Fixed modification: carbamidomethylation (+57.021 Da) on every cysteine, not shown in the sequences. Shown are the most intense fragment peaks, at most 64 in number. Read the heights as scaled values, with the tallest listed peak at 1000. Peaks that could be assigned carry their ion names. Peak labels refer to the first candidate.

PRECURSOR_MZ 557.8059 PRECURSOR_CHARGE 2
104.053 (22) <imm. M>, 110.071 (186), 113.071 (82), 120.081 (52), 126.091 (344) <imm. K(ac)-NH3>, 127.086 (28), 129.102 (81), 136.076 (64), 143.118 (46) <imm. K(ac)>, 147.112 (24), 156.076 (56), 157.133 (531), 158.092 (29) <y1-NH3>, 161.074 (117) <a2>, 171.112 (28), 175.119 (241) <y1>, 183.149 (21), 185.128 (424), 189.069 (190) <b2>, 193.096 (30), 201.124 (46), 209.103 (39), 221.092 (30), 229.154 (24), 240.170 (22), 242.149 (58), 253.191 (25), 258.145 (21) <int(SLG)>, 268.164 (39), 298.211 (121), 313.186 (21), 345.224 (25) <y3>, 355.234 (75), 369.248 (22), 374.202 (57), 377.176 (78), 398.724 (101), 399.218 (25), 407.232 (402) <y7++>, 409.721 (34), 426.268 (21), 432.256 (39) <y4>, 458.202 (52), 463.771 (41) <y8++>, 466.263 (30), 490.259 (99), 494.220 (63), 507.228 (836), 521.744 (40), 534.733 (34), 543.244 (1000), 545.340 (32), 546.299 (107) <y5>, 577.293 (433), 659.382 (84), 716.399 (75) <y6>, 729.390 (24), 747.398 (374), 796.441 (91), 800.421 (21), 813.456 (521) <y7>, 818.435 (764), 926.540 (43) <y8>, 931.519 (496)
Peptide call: GMLPK(ac)NSLGR
Assignment confidence: secure, 99%
Matched intensity: 25%
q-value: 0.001

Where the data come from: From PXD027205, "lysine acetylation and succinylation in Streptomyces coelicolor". The sample comes from Streptomyces coelicolor. Conditions of this sample: strain: M145; material: mycelium cells; medium: TSB with 50 mM glucose; time: log phase, 2 days. Proteins were subjected to digestion with trypsin. Instrument used: Q Exactive HF-X. Fragmentation used: HCD.